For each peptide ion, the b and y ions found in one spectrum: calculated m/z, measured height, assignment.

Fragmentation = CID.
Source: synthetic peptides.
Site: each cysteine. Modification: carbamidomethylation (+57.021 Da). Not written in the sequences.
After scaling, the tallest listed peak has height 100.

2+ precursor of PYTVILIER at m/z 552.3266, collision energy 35
175.12: 4 y1
261.12: 36 b2
304.16: 9 y2
322.21: 1 y5^2+
362.17: 20 b3
371.74: 1 y6^2+
417.25: 34 y3
422.27: 2 y7^2+
461.24: 21 b4
503.80: 8 y8^2+
530.33: 55 y4
574.32: 17 b5
643.41: 64 y5
687.41: 16 b6
742.48: 35 y6
800.49: 5 b7
843.53: 100 y7
929.53: 3 b8
1006.59: 10 y8

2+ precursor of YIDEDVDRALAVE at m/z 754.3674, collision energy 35
277.15: 4 b2
318.17: 19 y3
392.18: 4 b3
431.25: 4 y4
494.26: 2 y9^2+
502.29: 5 y5
503.73: 4 b8^2+
521.22: 4 b4
539.25: 5 b9^2+
595.79: 37 b10^2+
616.29: 4 y11^2+
631.31: 28 b11^2+
636.25: 15 b5
658.39: 9 y6
672.84: 4 y12^2+
680.84: 4 b12^2+
735.32: 8 b6
773.42: 16 y7
850.35: 8 b7
872.48: 9 y8
987.51: 7 y9
1006.45: 17 b8
1077.48: 6 b9
1116.55: 5 y10
1190.57: 100 b10
1231.58: 15 y11

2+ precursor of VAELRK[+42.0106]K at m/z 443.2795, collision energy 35
147.11: 9 y1
171.11: 20 b2
285.17: 9 b5^2+
293.71: 16 y4^2+
300.16: 9 b3
317.22: 6 y2
358.23: 59 y5^2+
370.23: 9 b6^2+
393.75: 100 y6^2+
413.24: 14 b4
473.32: 11 y3
569.34: 9 b5
586.40: 37 y4
715.45: 50 y5
739.45: 17 b6
786.48: 18 y6

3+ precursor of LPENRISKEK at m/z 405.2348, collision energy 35
211.14: 2 b2
362.21: 25 b6^2+
437.76: 4 y7^2+
502.28: 14 y8^2+
534.30: 2 b9^2+
550.81: 100 y9^2+

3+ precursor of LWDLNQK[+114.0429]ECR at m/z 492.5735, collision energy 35
175.12: 2 y1
300.17: 15 b2
335.15: 3 y2
353.67: 3 y4^2+
415.20: 4 b3
417.70: 2 y5^2+
464.19: 13 y3
474.72: 12 y6^2+
528.28: 2 b4
531.26: 8 y7^2+
571.29: 1 b8^2+
588.77: 100 y8^2+
642.32: 1 b5
681.81: 34 y9^2+
706.33: 3 y4

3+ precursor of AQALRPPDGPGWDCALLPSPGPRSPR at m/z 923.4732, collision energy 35
475.76: 2 y9^2+
540.33: 7 b5
704.38: 38 y13^2+
761.35: 1 b14^2+
761.89: 3 y14^2+
766.43: 1 y7
796.87: 4 b15^2+
849.46: 56 b8
853.46: 5 y8
854.93: 2 y15^2+
883.44: 3 y16^2+
906.48: 3 b9
909.95: 3 b17^2+
950.52: 6 y9
960.48: 100 y18^2+
1003.53: 1 b10
1017.99: 2 y19^2+
1063.60: 2 y10
1115.05: 12 y21^2+
1205.61: 3 b23^2+
1246.63: 1 b12
1249.12: 1 b24^2+
1249.64: 1 y23^2+
1361.66: 11 b13

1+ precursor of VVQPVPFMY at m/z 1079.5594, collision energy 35
313.12: 2 y2
327.20: 2 b3
424.26: 2 b4
523.32: 17 b5
557.24: 87 y4
656.31: 2 y5
753.36: 100 y6
767.45: 11 b7
881.42: 22 y7
898.49: 35 b8

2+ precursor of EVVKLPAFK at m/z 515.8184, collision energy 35
228.64: 27 b4^2+
229.12: 38 b2
285.19: 12 b5^2+
288.18: 23 y5^2+
294.18: 19 y2
328.19: 15 b3
352.23: 19 y6^2+
365.22: 12 y3
369.23: 8 b7^2+
401.76: 100 y7^2+
442.77: 8 b8^2+
451.30: 54 y8^2+
456.28: 19 b4
462.27: 100 y4
569.37: 19 b5
575.36: 92 y5
703.45: 77 y6
737.46: 12 b7
802.52: 81 y7
884.52: 19 b8